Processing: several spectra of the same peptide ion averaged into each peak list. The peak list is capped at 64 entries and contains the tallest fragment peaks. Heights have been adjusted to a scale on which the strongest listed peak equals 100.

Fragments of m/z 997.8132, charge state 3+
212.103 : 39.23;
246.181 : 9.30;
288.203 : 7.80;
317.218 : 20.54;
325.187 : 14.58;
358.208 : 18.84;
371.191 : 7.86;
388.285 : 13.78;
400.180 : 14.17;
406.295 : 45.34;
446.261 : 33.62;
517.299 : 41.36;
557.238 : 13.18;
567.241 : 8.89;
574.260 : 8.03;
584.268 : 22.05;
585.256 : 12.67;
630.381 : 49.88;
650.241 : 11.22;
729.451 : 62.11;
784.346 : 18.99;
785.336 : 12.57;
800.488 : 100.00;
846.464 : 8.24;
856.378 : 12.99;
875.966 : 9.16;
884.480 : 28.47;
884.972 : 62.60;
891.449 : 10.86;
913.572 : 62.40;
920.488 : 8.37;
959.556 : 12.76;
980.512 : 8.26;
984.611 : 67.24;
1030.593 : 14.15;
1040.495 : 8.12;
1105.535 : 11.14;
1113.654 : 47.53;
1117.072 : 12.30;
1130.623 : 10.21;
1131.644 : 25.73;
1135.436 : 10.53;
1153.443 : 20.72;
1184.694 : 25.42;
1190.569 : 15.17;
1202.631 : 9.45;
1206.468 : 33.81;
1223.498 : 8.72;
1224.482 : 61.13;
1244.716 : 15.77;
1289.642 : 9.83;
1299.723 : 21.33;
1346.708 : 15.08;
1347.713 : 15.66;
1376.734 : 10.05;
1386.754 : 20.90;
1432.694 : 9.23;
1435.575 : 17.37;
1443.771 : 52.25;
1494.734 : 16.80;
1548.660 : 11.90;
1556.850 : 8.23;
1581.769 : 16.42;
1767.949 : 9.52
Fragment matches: 212.10 [int(PN)] | 246.18 [y2] | 317.22 [y3] | 325.19 [int(PNL)] | 371.19 [int(AEAV)] | 446.26 [y4] | 517.30 [y5] | 557.24 [b6-H2O] | 584.27 [int(PNLGSN[Deamidated])] | 630.38 [y6] | 729.45 [y7] | 800.49 [y8] | 875.97 [y18-NH3^2] | 884.48 [y18^2] | 913.57 [y9] | 984.61 [y10] | 1113.65 [y11] | 1135.44 [b12-H2O] | 1153.44 [b12] | 1184.69 [y12] | 1206.47 [b13-H2O] | 1224.48 [b13] | 1299.72 [y13] | 1386.75 [y14] | 1435.58 [b15] | 1443.77 [y15] | 1548.66 [b16] | 1556.85 [y16] | 1767.95 [y18]
Peptide: GMN[Deamidated]TAVGDEGGYAPNLGSN[Deamidated]AEALAVIAEAVK
Reliability: probable, 85%
Competing matches: GMNTAVGDEGGYAPN[Deamidated]LGSN[Deamidated]AEALAVIAEAVK [unlikely, 15%]
Chemical formula: C127H203N33O48S; Theoretical neutral mass: 2990.4179 Da; Intensity explained: 64%; Cleavages seen: 17 of 30; Protein: Enolase (eno, P0A6P9); Residues: 201-231; Stretches of unproven order: G1-Y12, P14-N15, V30-K31

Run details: Taxonomy: Escherichia coli. How were the ions fragmented? By HCD.